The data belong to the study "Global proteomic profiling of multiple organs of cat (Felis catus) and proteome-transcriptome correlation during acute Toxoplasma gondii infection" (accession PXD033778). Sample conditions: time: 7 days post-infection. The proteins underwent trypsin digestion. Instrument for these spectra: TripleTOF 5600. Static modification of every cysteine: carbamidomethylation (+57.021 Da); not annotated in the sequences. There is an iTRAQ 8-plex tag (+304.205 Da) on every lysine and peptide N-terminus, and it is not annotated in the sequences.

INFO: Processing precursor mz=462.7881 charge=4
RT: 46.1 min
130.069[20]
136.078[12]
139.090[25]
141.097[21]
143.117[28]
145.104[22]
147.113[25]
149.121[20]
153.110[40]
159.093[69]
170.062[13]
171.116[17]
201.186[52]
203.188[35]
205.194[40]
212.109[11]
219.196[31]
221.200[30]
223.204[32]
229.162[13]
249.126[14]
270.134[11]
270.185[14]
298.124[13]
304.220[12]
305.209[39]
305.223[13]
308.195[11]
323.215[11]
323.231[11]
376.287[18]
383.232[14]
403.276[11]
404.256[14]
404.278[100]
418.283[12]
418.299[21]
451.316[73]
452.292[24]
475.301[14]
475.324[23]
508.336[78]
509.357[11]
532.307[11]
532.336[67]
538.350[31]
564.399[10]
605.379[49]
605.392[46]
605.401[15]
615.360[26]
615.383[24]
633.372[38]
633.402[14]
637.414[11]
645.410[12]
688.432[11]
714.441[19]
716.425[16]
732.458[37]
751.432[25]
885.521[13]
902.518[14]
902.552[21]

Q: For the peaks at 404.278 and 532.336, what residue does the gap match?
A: Between the peaks lies a gap of 128.058, matching glutamine (Q), for which the residue mass is 128.059.

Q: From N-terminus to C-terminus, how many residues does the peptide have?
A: Number of residues: 12.

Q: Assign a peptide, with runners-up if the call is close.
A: VQTVLGLVEPGK [almost certain, 99%]

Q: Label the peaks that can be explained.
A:
mz,ion
451.316,y1 +K
508.336,y2 +G
605.392,y3 +P
404.278,b1 +V
532.336,b2 +Q
732.458,b4 +TV
902.552,b6 +LG
716.425,y4-H2O
714.441,b4-H2O
885.521,b6-NH3
376.287,a1
305.209,intact tag

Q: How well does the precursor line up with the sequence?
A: Error -5.9 ppm vs. calculated m/z 462.7908.

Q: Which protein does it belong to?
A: N-acetyltaurine hydrolase (PTER, A0ABI7YS32), residues 23 to 34.

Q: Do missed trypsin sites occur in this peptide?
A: There are none.